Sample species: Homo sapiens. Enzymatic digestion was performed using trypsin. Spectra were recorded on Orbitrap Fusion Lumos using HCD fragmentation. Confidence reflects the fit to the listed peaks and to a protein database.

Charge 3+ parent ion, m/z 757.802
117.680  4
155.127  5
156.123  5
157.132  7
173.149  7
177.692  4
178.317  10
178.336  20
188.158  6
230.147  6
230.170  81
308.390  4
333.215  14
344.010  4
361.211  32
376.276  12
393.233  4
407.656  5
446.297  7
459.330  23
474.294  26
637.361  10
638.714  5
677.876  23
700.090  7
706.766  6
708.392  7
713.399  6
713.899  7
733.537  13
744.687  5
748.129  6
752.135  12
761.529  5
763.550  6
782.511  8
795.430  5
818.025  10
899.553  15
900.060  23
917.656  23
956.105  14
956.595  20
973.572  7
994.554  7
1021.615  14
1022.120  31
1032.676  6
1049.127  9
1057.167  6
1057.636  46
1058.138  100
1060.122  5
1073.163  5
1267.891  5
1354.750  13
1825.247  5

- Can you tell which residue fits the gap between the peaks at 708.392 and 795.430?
  Gap of 87.038 observed, consistent with residue mass 87.032 for serine (S).

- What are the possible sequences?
  [TMT6plex]-MIYASSK[TMT6plex]DAIK[TMT6plex]K[TMT6plex], 0.99

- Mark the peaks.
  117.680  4 [unknown]
155.127  5 [unknown]
156.123  5 [unknown]
157.132  7 [unknown]
173.149  7 [unknown]
177.692  4 [unknown]
178.317  10 [unknown]
178.336  20 [unknown]
188.158  6 [unknown]
230.147  6 [unknown]
230.170  81 [intact tag]
308.390  4 [unknown]
333.215  14 [a1+]
344.010  4 [unknown]
361.211  32 [b1+]
376.276  12 [y1+]
393.233  4 [unknown]
407.656  5 [unknown]
446.297  7 [a2+]
459.330  23 [y4++]
474.294  26 [b2+]
637.361  10 [b3+]
638.714  5 [unknown]
677.876  23 [b8++]
700.090  7 [unknown]
706.766  6 [unknown]
708.392  7 [b4+]
713.399  6 [b9++]
713.899  7 [b9++ isotope]
733.537  13 [y2+]
744.687  5 [unknown]
748.129  6 [unknown]
752.135  12 [parent-NH3+++]
761.529  5 [unknown]
763.550  6 [unknown]
782.511  8 [y8++]
795.430  5 [b5+]
818.025  10 [y9++]
899.553  15 [y10++]
900.060  23 [y10++ isotope]
917.656  23 [y4+]
956.105  14 [y11++]
956.595  20 [unknown]
973.572  7 [unknown]
994.554  7 [unknown]
1021.615  14 [unknown]
1022.120  31 [unknown]
1032.676  6 [y5+]
1049.127  9 [unknown]
1057.167  6 [unknown]
1057.636  46 [unknown]
1058.138  100 [unknown]
1060.122  5 [unknown]
1073.163  5 [unknown]
1267.891  5 [unknown]
1354.750  13 [b8+]
1825.247  5 [unknown]

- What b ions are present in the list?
  b1, b2, b3, b4, b5, b8 and b9.

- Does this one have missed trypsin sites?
  2, namely after K7 and K11.

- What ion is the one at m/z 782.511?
  The m/z 782.511 peak is y8++, meaning the last 8 residues (SSKDAIKK), charge 2+.